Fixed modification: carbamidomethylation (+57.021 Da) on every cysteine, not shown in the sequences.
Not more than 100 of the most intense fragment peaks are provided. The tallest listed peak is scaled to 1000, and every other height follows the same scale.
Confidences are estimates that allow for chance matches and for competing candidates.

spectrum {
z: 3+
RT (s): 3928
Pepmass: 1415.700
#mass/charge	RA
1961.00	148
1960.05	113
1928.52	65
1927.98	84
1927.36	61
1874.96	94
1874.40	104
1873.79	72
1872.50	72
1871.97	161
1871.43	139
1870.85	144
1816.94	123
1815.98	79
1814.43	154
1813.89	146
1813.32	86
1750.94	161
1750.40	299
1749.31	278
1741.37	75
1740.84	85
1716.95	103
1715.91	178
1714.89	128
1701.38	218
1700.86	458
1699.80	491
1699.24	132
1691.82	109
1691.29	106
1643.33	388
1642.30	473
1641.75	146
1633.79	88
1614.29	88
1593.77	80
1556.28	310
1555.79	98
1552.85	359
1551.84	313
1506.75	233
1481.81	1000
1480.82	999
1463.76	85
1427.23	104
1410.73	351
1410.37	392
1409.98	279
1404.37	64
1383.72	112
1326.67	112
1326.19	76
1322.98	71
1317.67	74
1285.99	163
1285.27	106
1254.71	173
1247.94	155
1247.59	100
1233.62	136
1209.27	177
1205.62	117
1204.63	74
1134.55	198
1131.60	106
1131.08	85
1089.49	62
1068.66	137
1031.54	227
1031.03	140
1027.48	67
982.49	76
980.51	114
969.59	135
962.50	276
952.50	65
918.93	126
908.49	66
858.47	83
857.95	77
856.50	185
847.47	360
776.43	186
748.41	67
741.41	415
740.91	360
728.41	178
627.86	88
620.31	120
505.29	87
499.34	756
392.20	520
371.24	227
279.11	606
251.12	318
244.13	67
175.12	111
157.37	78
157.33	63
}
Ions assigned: {"175.12": "y1 +R", "371.24": "y3 +PV", "499.34": "y4 +K", "728.41": "y6 +ND", "856.50": "y7 +K", "969.59": "y8 +L", "1068.66": "y9 +V", "1254.71": "y11 +GE", "627.86": "y11²⁺", "1480.82": "y13 +PE", "740.91": "y13²⁺", "1551.84": "y14 +A", "776.43": "y14²⁺", "1714.89": "y15 +Y", "857.95": "y15²⁺", "1815.98": "y16 +T", "908.49": "y16²⁺", "1960.05": "y18 +GS", "980.51": "y18²⁺", "1031.03": "y19²⁺ +T", "1131.08": "y21²⁺ +SI", "1204.63": "y22²⁺ +F", "1326.67": "y24²⁺ +N[Deamidated]E", "1506.75": "y27²⁺ +CSL", "1556.28": "y28²⁺ +V", "1642.30": "y30²⁺ +GD", "1699.80": "y31²⁺ +D", "1749.31": "y32²⁺ +V", "279.11": "b2 +MF", "392.20": "b3 +I", "505.29": "b4 +I", "620.31": "b5 +D", "748.41": "b6 +K", "847.47": "b7 +V", "962.50": "b8 +D", "1134.55": "b10 +GD", "1233.62": "b11 +V", "1593.77": "b14 +CSL", "1463.76": "y13-NH3", "1317.67": "y24-H2O²⁺", "1633.79": "y30-NH3²⁺", "1691.29": "y31-NH3²⁺", "1740.84": "y32-NH3²⁺", "1027.48": "b18-H2O²⁺", "251.12": "a2", "244.13": "int(DK)", "741.41": "y13²⁺+i", "1031.54": "y19²⁺+i", "1552.85": "y14+i", "1715.91": "y15+i"}
Leading candidate: MFIIDKVDGDVCSLN[Deamidated]EFSITGSTYAPEGEVLKNDKPVR (favoured)

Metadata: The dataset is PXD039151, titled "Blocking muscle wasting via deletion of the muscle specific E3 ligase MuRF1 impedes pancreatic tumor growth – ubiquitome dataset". The sample was taken from Mus musculus. The sample: material: tibialis anterior muscle (pooled); extract: diGly (K-ε-GG) ubiquitin remnant peptide enrichment. Proteins were subjected to digestion with trypsin. The spectra come from Orbitrap Fusion Lumos, and fragmentation was by HCD.